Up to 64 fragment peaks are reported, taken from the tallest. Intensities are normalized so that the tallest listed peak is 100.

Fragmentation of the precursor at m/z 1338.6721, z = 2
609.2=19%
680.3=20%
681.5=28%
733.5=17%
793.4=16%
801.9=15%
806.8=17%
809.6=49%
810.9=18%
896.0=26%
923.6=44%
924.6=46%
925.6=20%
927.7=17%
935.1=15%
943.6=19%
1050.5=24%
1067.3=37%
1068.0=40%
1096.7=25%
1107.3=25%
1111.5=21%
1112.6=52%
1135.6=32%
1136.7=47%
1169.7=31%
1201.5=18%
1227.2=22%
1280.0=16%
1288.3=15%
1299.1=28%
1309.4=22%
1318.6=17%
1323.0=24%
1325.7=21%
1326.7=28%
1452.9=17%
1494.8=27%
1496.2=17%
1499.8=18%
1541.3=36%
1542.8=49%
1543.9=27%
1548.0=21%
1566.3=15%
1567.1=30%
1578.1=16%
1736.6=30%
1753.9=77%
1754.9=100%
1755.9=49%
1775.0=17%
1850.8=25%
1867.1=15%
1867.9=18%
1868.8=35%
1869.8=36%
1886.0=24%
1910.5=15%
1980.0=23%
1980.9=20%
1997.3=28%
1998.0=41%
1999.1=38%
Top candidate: ILIFGHQNPDTDTIC(+57.02)SAIAYADLK (fairly confident)
Elemental formula: C119H186N30O38S
Theoretical neutral mass: 2675.3265 Da
Error: +1.2 ppm
Bonds covered: 10 of 23
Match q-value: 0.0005
Measured neutral mass: 2675.330 Da
Residues whose order the peaks leave open: I1-G5, P9-D10, T11-D12, C15-A17, A19-K24
Fragment assignments: {"680.3": "y6", "793.4": "y7 +I", "1111.5": "y10 +C(+57.02)SA", "1325.7": "y12 +TI", "1753.9": "y16", "1867.9": "y17 +N", "1067.3": "y19++ +HQ", "681.5": "b6", "809.6": "b7 +Q", "923.6": "b8 +N", "1135.6": "b10 +PD", "1452.9": "b13 +TDT", "1548.0": "b14-H2O", "1980.0": "b18-NH3", "1754.9": "y16 13C", "1980.9": "b18-NH3 13C"}

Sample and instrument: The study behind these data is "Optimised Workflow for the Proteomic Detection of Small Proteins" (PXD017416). Derived from Bacillus subtilis subsp. subtilis str. 168. It compares small protein enrichment on small-pore solid phase material, alternative proteases to trypsin (Lys-C, Arg-C, chymotrypsin) and a proteogenomic search database, and applies the protocol to cells grown under 14 conditions. Recorded for this sample: strain: 168 trp+; material: cells; extract: Lys-C digest; method: LTQ Orbitrap Elite, CID. Protease for the digest: trypsin. Fragmentation used: CID. Fragments were measured at unit resolution, so match them within 0.5 m/z.